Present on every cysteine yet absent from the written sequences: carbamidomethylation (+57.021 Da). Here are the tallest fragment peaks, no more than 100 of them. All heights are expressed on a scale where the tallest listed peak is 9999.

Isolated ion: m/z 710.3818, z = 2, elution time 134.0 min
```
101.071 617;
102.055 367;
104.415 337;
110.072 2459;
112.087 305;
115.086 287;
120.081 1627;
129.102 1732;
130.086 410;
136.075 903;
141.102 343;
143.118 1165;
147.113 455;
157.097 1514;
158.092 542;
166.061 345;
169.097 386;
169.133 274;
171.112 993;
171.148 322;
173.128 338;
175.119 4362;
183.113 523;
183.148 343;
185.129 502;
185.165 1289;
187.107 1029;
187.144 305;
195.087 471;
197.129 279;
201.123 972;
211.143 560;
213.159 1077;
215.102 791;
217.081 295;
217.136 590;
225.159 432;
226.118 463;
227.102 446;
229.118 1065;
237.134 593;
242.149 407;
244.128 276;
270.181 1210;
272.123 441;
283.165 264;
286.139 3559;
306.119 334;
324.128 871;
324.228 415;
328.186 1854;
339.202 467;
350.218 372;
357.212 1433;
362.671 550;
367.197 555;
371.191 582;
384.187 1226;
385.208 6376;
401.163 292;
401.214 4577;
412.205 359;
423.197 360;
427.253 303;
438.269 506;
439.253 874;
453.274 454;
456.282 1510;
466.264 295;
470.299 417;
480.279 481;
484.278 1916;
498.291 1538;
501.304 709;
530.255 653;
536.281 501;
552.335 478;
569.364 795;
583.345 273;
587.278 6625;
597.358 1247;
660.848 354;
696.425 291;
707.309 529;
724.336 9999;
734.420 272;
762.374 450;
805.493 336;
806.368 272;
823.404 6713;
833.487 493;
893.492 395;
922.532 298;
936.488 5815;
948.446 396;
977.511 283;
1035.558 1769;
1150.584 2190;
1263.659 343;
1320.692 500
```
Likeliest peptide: VGLDVLVHGEPER
Match probability: 0.99
PTMs: none; Monoisotopic mass: 1418.7518 Da; Precursor error: -1.9 ppm; Bond coverage: 11 of 12; Species: Bordetella bronchiseptica; Measured neutral mass: 1418.749 Da
Explained peaks:
- 102.055: imm(E)
- 110.072: imm(H)
- 112.087: imm(R-NH3)
- 129.102: a2
- 143.118: int GL-CO
- 157.097: b2
- 158.092: y1-NH3
- 171.112: int GL
- 175.119: y1
- 185.165: int VL-CO
- 187.107: int DV-CO
- 195.087: int HG
- 201.123: int LD-CO
- 213.159: int VL
- 215.102: int DV
- 227.102: int EP
- 229.118: int LD
- 237.134: int VH
- 270.181: b3
- 286.139: int GLD
- 306.119: int HGE-H2O
- 324.128: int HGE
- 328.186: int LDV
- 350.218: int LVH
- 357.212: a4
- 362.671: y6²⁺
- 367.197: b4-H2O
- 384.187: y3-NH3
- 385.208: b4
- 401.214: y3
- 412.205: y7²⁺
- 423.197: int VHGE
- 427.253: int DVLV
- 456.282: a5
- 466.264: b5-H2O
- 484.278: b5
- 530.255: y4
- 569.364: a6
- 587.278: y5
- 597.358: b6
- 660.848: y12²⁺
- 696.425: b7
- 707.309: y6-NH3
- 724.336: y6
- 805.493: a8
- 823.404: y7
- 833.487: b8
- 936.488: y8
- 1035.558: y9
- 1150.584: y10
- 1263.659: y11
- 1320.692: y12

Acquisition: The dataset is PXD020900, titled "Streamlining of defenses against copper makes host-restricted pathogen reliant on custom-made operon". The sample originates from Bordetella bronchiseptica. Recorded for this sample: material: cells; medium: Stainer-Scholte medium. Protease for the digest: trypsin. Spectra were acquired on Q Exactive.